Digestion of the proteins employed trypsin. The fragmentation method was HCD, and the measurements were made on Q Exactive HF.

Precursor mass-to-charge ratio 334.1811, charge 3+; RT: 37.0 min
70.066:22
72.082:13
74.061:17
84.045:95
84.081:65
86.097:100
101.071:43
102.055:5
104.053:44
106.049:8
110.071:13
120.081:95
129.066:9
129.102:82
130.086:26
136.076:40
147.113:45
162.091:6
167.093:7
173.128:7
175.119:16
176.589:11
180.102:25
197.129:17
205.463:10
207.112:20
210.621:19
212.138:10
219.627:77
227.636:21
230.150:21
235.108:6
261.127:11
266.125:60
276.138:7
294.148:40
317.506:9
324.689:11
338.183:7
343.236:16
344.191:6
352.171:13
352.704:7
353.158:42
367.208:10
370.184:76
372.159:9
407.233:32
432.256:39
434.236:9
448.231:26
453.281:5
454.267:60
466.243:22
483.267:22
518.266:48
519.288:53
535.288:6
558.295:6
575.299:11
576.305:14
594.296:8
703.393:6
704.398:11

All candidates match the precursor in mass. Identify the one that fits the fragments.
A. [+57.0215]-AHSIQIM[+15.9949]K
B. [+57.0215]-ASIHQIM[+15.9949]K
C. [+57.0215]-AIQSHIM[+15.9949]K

Candidate A, [+57.0215]-AHSIQIM[+15.9949]K.

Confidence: 0.90
Assigned peaks: y1++ = 74.061, immonium Q-NH3 = 84.045, immonium K-NH3 = 84.081, immonium L/I = 86.097, a1 = 101.071, immonium M = 104.053, immonium H = 110.071, b1 = 129.066, y1-H2O = 129.102, y1-NH3 = 130.086, y1 = 147.113, y2-CH4SO = 230.150, b2 = 266.125, y2-H2O = 276.138, y2 = 294.148, y5++ = 324.689, internal-HSI = 338.183, y3-CH4SO = 343.236, b3 = 353.158, y3 = 407.233, b4-H2O = 448.231, b4 = 466.243, y4-NH3 = 518.266, y4 = 535.288, b5 = 594.296